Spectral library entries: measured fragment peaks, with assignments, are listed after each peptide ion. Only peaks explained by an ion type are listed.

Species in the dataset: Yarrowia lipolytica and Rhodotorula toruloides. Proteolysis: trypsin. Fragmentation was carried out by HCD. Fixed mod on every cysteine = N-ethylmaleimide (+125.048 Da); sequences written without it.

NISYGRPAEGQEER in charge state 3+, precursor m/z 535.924
136.074 2 imm(Y)
175.118 4 y1
200.138 23 a2
228.133 5 b2
304.160 3 y2
458.211 1 y8++
464.223 1 int. SYGR
514.253 1 b10-H2O++
564.773 7 y10++
618.284 2 y5
646.306 14 y11++
681.315 1 y12-NH3++
689.820 100 y12++
746.369 3 y13++
915.406 4 y8
Confidence: firm